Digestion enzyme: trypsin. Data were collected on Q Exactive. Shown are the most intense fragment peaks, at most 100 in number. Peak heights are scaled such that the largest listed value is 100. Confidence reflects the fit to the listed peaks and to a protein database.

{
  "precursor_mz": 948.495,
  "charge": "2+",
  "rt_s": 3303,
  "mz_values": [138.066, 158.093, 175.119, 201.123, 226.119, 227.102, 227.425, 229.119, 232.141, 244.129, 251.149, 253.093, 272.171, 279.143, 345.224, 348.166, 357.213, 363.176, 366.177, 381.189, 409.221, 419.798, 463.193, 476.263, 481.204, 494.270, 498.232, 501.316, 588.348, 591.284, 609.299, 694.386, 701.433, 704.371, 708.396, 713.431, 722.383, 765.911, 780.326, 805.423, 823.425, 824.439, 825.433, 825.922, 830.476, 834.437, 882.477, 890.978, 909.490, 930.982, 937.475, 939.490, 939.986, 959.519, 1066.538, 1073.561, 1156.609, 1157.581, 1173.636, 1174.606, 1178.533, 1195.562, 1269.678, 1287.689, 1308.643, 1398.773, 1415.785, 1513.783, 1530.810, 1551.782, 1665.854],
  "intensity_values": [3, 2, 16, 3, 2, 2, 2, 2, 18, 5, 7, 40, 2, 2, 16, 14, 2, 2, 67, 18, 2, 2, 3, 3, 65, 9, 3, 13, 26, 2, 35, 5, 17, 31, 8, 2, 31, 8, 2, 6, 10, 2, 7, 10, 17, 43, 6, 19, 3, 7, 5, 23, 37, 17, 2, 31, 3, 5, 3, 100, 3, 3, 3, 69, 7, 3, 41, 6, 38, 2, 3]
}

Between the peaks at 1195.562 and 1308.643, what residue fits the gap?
The difference is 113.081, which corresponds to leucine or isoleucine (L/I), residue mass 113.084.

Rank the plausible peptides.
1. DLHDKLTNEEISGVLGR: 99%

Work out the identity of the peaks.
m/z 158.093: y1-NH3+
m/z 175.119: y1+
m/z 201.123: a2+
m/z 229.119: b2+
m/z 232.141: y2+
m/z 244.129: internal DK
m/z 251.149: internal LH
m/z 253.093: internal HD
m/z 345.224: y3+
m/z 348.166: b3-H2O+
m/z 357.213: internal DKL
m/z 366.177: b3+
m/z 381.189: internal HDK
m/z 463.193: b4-H2O+
m/z 481.204: b4+
m/z 494.270: internal LHDK
m/z 501.316: y5+
m/z 588.348: y6+
m/z 591.284: b5-H2O+
m/z 609.299: b5+
m/z 694.386: a6+
m/z 701.433: y7+
m/z 704.371: b6-H2O+
m/z 708.396: y13++
m/z 722.383: b6+
m/z 765.911: y14++
m/z 805.423: b7-H2O+
m/z 823.425: b7+
m/z 825.433: y15-H2O++
m/z 825.922: y15-NH3++
m/z 830.476: y8+
m/z 834.437: y15++
m/z 882.477: y16-NH3++
m/z 890.978: y16++
m/z 937.475: b8+
m/z 939.490: p-H2O++
m/z 939.986: p-NH3++
m/z 959.519: y9+
m/z 1073.561: y10+
m/z 1157.581: y11-NH3+
m/z 1174.606: y11+
m/z 1178.533: b10-NH3+
m/z 1195.562: b10+
m/z 1269.678: y12-H2O+
m/z 1287.689: y12+
m/z 1308.643: b11+
m/z 1398.773: y13-NH3+
m/z 1415.785: y13+
m/z 1513.783: y14-NH3+
m/z 1530.810: y14+
m/z 1551.782: b14+

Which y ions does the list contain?
y1, y2, y3, y5, y6, y7, y8, y9, y10, y11, y12, y13, y14, y15 and y16.

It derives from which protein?
Probable ATP-binding protein YbiT (MXAN_4586, Q1D3L9), residues 404 to 420.

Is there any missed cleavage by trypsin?
The sequence shows 1: after K5.

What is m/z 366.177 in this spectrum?
The peak at m/z 366.177 is assigned to b3+, which represents the first 3 residues (DLH), charge 1+.